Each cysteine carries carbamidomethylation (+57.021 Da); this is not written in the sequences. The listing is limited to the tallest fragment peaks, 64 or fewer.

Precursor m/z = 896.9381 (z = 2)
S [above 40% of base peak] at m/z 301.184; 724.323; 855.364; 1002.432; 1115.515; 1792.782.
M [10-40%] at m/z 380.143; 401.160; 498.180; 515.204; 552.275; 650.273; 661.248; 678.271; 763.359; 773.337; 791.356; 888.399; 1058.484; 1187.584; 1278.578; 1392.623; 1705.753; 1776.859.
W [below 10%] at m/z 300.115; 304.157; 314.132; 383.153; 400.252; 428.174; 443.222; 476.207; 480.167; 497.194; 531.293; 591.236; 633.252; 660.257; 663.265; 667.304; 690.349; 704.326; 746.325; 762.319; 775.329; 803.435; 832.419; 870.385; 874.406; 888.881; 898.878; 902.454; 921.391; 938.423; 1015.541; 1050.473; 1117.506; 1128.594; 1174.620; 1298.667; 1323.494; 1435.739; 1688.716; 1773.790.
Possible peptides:
* QVSQYGDLANWMVPGK 85%
* something unlisted 15%
Modified residues: none
Calculated monoisotopic mass: 1791.8614 Da
Backbone bonds with an ion: 7 of 15
Measured neutral mass: 1791.862 Da
Termini: one end was not made by the enzyme
What each peak is: 301.18 y3 | 400.25 y4 | 443.22 b4 | 531.29 y5 | 667.30 y12-NH3++ | 874.41 b8-NH3 | 902.45 y8 | 1015.54 y9 | 1058.48 b10-H2O | 1187.58 y11

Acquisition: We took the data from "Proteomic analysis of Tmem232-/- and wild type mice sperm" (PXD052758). The sample comes from Mus musculus. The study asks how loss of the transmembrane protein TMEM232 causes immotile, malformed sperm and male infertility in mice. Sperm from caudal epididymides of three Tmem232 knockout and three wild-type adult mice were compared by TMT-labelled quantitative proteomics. Conditions of this sample: material: sperm from caudal epididymis; time: 8 weeks old; multiplexed genotypes: Tmem232 knockout and wild type. Digestion of the proteins employed trypsin. Data acquired on timsTOF Pro. Processing: isotope clusters collapsed and converted to charge 1; other peaks left as measured.